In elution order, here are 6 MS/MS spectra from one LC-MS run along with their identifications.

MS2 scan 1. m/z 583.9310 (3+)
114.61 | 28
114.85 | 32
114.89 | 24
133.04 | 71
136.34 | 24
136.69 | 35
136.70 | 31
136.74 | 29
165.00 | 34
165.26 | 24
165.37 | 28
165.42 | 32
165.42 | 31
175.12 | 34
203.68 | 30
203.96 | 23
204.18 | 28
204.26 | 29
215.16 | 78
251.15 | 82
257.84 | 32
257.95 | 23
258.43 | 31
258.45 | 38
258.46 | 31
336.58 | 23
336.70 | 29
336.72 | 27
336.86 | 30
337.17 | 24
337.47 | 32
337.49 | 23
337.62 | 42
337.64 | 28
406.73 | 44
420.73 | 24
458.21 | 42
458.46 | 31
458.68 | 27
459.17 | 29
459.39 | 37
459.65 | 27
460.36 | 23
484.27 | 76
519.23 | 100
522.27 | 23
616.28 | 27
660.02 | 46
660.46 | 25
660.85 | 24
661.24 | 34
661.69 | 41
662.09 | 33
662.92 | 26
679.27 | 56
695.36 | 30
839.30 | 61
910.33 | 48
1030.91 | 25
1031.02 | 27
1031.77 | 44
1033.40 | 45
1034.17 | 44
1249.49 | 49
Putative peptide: [TMT6plex]-RDPNQAC[Carbamidomethyl]C[Carbamidomethyl]PSC[Carbamidomethyl]R (secure, 99%)
Fragment ions:
m/z 133.04: immonium C(cam)
m/z 175.12: y1
m/z 251.15: b2^2
m/z 420.73: b5^2
m/z 484.27: b2-NH3
m/z 519.23: y4
m/z 616.28: b8^2
m/z 679.27: y5
m/z 695.36: b4-NH3
m/z 839.30: y6
m/z 910.33: y7
m/z 1249.49: y10

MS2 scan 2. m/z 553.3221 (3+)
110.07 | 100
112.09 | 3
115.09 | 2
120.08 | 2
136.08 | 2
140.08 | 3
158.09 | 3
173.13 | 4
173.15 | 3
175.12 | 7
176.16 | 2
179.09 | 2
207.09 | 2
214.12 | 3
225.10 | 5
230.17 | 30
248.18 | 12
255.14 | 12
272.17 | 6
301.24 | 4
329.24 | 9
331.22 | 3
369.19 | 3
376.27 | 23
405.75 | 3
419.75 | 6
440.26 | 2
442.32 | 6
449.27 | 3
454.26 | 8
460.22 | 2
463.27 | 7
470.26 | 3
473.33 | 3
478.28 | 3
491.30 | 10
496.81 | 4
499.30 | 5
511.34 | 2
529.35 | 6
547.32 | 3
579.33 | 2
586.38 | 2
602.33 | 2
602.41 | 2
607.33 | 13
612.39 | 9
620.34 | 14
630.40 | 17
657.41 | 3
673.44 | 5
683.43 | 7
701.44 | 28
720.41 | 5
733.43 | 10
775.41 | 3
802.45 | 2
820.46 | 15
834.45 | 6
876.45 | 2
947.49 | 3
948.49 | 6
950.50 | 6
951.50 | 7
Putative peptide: [TMT6plex]-VISTAHSLEDK[TMT6plex] (secure, 99%)
Fragment ions:
m/z 110.07: immonium H
m/z 207.09: int HS-H2O
m/z 225.10: int HS
m/z 230.17: whole tag
m/z 301.24: a1
m/z 329.24: b1
m/z 376.27: y1
m/z 419.75: b6^2
m/z 442.32: b2
m/z 454.26: b7-H2O^2
m/z 463.27: b7^2
m/z 470.26: y6-H2O^2
m/z 491.30: y2
m/z 511.34: b3-H2O
m/z 529.35: b3
m/z 547.32: precursor-H2O^3
m/z 602.33: y3-H2O
m/z 602.41: a4
m/z 612.39: b4-H2O
m/z 620.34: y3
m/z 630.40: b4
m/z 673.44: a5
m/z 683.43: b5-H2O
m/z 701.44: b5
m/z 733.43: y4
m/z 802.45: y5-H2O
m/z 820.46: y5

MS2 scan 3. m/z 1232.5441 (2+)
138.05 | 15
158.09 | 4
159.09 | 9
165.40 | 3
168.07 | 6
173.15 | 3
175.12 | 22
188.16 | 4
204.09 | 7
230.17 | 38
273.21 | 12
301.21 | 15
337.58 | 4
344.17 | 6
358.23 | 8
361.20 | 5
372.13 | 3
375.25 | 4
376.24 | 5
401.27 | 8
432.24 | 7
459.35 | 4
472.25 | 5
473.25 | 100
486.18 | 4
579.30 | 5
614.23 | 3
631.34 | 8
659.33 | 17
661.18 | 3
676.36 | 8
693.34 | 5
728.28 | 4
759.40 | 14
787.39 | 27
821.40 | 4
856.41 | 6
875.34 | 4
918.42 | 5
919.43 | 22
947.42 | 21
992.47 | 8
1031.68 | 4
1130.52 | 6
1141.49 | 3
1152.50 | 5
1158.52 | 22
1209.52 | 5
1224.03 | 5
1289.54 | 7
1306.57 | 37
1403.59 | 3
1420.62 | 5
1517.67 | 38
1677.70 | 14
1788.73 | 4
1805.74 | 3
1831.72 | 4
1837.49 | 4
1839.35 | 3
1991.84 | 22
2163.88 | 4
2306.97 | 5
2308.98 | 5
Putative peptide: [TMT6plex]-AGDWQC[Carbamidomethyl]PNPGC[Carbamidomethyl]GNQNFAWR (secure, 99%)
Fragment ions:
m/z 158.09: y1-NH3
m/z 159.09: immonium W
m/z 175.12: y1
m/z 230.17: whole tag
m/z 273.21: a1
m/z 301.21: b1
m/z 344.17: y2-NH3
m/z 358.23: b2
m/z 361.20: y2
m/z 372.13: int C[Carbamidomethyl]PN
m/z 432.24: y3
m/z 473.25: b3
m/z 486.18: int PGC[Carbamidomethyl]GN
m/z 579.30: y4
m/z 614.23: int PGC[Carbamidomethyl]GNQ
m/z 631.34: a4
m/z 659.33: b4
m/z 693.34: y5
m/z 759.40: a5
m/z 787.39: b5
m/z 821.40: y6
m/z 918.42: y7-NH3
m/z 919.43: a6
m/z 947.42: b6
m/z 992.47: y8
m/z 1130.52: a8
m/z 1141.49: b8-NH3
m/z 1152.50: y9
m/z 1158.52: b8
m/z 1209.52: y10
m/z 1224.03: precursor-NH3^2
m/z 1289.54: y11-NH3
m/z 1306.57: y11
m/z 1403.59: y12-NH3
m/z 1420.62: y12
m/z 1517.67: y13
m/z 1677.70: y14
m/z 1788.73: y15-NH3
m/z 1991.84: y16
m/z 2163.88: y18

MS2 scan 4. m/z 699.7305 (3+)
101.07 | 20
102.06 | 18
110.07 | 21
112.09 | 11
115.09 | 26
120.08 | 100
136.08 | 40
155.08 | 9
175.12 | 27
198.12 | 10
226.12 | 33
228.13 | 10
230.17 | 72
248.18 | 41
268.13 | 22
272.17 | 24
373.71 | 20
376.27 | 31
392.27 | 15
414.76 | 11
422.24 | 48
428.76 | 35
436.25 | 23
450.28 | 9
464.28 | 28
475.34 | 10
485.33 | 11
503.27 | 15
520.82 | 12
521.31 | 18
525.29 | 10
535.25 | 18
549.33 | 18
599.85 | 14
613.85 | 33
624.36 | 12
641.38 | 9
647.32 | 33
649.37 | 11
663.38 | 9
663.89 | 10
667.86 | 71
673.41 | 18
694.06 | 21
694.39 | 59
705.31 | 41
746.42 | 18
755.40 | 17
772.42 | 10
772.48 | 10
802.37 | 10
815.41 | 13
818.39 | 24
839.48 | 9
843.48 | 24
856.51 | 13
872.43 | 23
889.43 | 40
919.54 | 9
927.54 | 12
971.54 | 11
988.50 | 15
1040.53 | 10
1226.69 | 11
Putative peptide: [TMT6plex]-REVLEALGEVMVNRPR (secure, 99%)
Fragment ions:
m/z 102.06: immonium E
m/z 112.09: immonium R-NH3
m/z 175.12: y1
m/z 230.17: whole tag
m/z 272.17: y2
m/z 428.76: b5^2
m/z 436.25: y7^2
m/z 464.28: b6^2
m/z 520.82: b7^2
m/z 525.29: y4-NH3
m/z 549.33: b8^2
m/z 613.85: b9^2
m/z 624.36: y5-NH3
m/z 641.38: y5
m/z 663.38: b10^2
m/z 663.89: b10^2 13C
m/z 694.06: precursor-NH3^3
m/z 755.40: y6-NH3
m/z 772.42: y6
m/z 839.48: b5-NH3
m/z 856.51: b5
m/z 927.54: b6
m/z 1040.53: y9-NH3
m/z 1226.69: b9

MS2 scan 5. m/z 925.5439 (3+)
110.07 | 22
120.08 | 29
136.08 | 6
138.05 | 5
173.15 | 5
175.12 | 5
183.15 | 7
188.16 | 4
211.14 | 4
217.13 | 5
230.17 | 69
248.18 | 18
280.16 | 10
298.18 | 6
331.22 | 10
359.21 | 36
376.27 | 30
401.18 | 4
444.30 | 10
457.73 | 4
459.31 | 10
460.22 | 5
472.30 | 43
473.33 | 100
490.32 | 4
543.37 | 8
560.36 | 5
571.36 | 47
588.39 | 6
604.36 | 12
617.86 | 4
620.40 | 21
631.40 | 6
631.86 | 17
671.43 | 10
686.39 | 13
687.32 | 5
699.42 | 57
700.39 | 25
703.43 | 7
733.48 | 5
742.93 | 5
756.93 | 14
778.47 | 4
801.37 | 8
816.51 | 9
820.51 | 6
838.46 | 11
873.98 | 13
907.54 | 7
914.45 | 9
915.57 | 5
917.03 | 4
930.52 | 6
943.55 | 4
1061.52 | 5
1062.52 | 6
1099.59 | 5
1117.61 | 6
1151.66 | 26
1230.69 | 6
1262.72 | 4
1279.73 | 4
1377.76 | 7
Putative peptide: [TMT6plex]-DDFK[TMT6plex]GLQHLYALVLVNNK[TMT6plex] (secure, 99%)
Fragment ions:
m/z 110.07: immonium H
m/z 120.08: immonium F
m/z 136.08: immonium Y
m/z 230.17: whole tag
m/z 376.27: y1
m/z 460.22: b2
m/z 490.32: y2
m/z 604.36: y3
m/z 631.86: b7^2
m/z 700.39: b8^2
m/z 703.43: y4
m/z 756.93: b9^2
m/z 816.51: y5
m/z 838.46: b10^2
m/z 873.98: b11^2
m/z 915.57: y6
m/z 930.52: b12^2
m/z 1262.72: b7

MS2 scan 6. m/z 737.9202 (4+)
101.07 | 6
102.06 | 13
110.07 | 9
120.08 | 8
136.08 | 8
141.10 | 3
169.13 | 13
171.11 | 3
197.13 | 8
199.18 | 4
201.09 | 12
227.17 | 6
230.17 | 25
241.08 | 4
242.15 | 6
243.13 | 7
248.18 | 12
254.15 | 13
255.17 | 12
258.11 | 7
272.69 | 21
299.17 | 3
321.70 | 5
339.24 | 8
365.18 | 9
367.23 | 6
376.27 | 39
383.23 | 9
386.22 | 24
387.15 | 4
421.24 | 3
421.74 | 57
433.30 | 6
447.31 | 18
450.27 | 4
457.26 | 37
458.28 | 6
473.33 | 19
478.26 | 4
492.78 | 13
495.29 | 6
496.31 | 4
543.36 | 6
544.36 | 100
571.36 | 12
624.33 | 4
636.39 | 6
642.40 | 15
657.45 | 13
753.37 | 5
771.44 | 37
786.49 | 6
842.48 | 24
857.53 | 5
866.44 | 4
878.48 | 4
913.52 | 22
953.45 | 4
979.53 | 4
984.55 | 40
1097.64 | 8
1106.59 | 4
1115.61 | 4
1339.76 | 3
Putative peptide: [TMT6plex]-EVLAEAAAILEPVGLQEEAELPAK[TMT6plex] (secure, 99%)
Fragment ions:
m/z 101.07: immonium Q
m/z 102.06: immonium E
m/z 169.13: int PV-CO
m/z 171.11: int GL
m/z 197.13: int PV
m/z 199.18: int IL-CO
m/z 201.09: int AE
m/z 227.17: int IL
m/z 230.17: whole tag
m/z 242.15: int LQ
m/z 243.13: int LE
m/z 254.15: int PVG
m/z 258.11: int QE
m/z 272.69: y3^2
m/z 299.17: int GLQ
m/z 367.23: int PVGL
m/z 376.27: y1
m/z 387.15: int QEE
m/z 447.31: y2
m/z 458.28: b2
m/z 495.29: int PVGLQ
m/z 544.36: y3
m/z 571.36: b3
m/z 624.33: int PVGLQE
m/z 642.40: b4
m/z 657.45: y4
m/z 771.44: b5
m/z 786.49: y5
m/z 842.48: b6
m/z 857.53: y6
m/z 913.52: b7
m/z 984.55: b8
m/z 1097.64: b9
m/z 1115.61: y8
m/z 1339.76: b11

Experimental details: Organism of origin: Mus musculus. Experimental condition: material: primary lung fibroblasts; tmt channels: control, hypoosmotic, hyperosmotic, low temperature, high temperature (duplicates) mixed in one run. The enzyme used for digestion was trypsin. Note that the data were acquired on Q Exactive with HCD fragmentation.